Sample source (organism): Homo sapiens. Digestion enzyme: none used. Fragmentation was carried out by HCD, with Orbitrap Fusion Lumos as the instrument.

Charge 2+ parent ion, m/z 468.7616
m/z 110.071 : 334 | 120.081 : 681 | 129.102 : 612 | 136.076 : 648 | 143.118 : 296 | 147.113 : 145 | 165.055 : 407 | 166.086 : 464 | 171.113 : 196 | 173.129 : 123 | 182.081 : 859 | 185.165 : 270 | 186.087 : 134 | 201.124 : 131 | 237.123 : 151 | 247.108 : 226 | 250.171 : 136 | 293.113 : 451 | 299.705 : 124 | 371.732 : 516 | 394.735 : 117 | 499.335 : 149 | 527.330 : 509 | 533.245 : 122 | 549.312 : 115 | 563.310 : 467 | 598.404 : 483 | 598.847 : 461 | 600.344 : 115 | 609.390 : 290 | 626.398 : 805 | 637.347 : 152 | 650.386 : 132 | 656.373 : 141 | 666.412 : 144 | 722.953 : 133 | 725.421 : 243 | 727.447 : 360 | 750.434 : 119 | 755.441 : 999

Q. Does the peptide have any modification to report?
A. Nope.

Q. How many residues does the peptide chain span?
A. Residue count: 8.

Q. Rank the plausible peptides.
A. VARSIVEY 0.99

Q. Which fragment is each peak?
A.
- immonium Y, 136.076
- a2, 143.118
- b2, 171.113
- y1, 182.081
- y2-H2O, 293.113
- a5, 499.335
- b5, 527.330
- a6, 598.404
- b6, 626.398
- a7, 727.447
- b7, 755.441

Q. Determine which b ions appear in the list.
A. b2, b5, b6 and b7.

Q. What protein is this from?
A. Endonuclease/exonuclease/phosphatase family domain-containing protein 1 (EEPD1, Q7L9B9), residues 60 to 67.

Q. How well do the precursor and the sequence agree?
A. Referenced to the computed m/z of 468.7611, the error is +1.1 ppm.